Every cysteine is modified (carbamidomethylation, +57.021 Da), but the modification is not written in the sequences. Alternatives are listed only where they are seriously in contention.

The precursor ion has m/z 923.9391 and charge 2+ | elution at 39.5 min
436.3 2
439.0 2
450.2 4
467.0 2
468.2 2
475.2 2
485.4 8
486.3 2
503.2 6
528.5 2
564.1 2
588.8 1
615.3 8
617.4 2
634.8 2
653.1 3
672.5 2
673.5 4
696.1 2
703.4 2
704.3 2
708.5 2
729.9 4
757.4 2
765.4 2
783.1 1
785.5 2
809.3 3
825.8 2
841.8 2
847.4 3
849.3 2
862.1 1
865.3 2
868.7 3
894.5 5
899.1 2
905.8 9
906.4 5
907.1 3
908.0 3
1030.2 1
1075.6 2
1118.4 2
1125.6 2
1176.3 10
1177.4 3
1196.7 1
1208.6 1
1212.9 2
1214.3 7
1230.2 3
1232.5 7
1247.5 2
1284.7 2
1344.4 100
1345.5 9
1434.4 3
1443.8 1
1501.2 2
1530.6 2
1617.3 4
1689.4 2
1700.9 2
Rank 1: TQSSVPAPDDAYPEIEK
Posterior probability: 99%
PTMs: none
Formula: C80H123N19O31
Theoretical neutral mass: 1845.8632 Da
Share of listed intensity explained: 57%
Cleavages seen: 6 of 16
Species: Mus musculus
Residues whose order the peaks leave open: T1-Q2, S4-V5, P6-A7, P8-Y12, P13-E16
Explained peaks:
436.3 2 unassigned
439.0 2 unassigned
450.2 4 unassigned
467.0 2 unassigned
468.2 2 unassigned
475.2 2 a5
485.4 8 unassigned
486.3 2 unassigned
503.2 6 b5
528.5 2 unassigned
564.1 2 unassigned
588.8 1 unassigned
615.3 8 y5
617.4 2 unassigned
634.8 2 unassigned
653.1 3 b7-H2O
672.5 2 unassigned
673.5 4 unassigned
696.1 2 unassigned
703.4 2 unassigned
704.3 2 unassigned
708.5 2 unassigned
729.9 4 unassigned
757.4 2 unassigned
765.4 2 unassigned
783.1 1 unassigned
785.5 2 unassigned
809.3 3 y15++
825.8 2 unassigned
841.8 2 unassigned
847.4 3 unassigned
849.3 2 unassigned
862.1 1 unassigned
865.3 2 unassigned
868.7 3 unassigned
894.5 5 unassigned
899.1 2 unassigned
905.8 9 unassigned
906.4 5 unassigned
907.1 3 unassigned
908.0 3 unassigned
1030.2 1 unassigned
1075.6 2 unassigned
1118.4 2 unassigned
1125.6 2 unassigned
1176.3 10 y10
1177.4 3 y10 M+1
1196.7 1 unassigned
1208.6 1 unassigned
1212.9 2 unassigned
1214.3 7 b12-H2O
1230.2 3 unassigned
1232.5 7 b12
1247.5 2 unassigned
1284.7 2 unassigned
1344.4 100 y12
1345.5 9 y12 M+1
1434.4 3 unassigned
1443.8 1 unassigned
1501.2 2 unassigned
1530.6 2 y14
1617.3 4 unassigned
1689.4 2 unassigned
1700.9 2 b16

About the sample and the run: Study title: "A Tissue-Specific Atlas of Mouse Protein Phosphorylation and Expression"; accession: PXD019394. Taxon: Mus musculus. Part of a tissue atlas of mouse protein expression and phosphorylation across nine tissues. These runs hold brain protein expression profiled by GeLC-MS, with 12 gel slices, and testis phosphoproteome profiled by SCX fractionation and IMAC enrichment, with 12 fractions each injected twice. Conditions of this sample: run type: fraction series; material: testis; extract: phosphopeptides, SCX-IMAC enrichment; fraction: 6. The sample was digested using trypsin. Which instrument and fragmentation? LTQ Orbitrap and CID. Fragment tolerance: 0.5 m/z.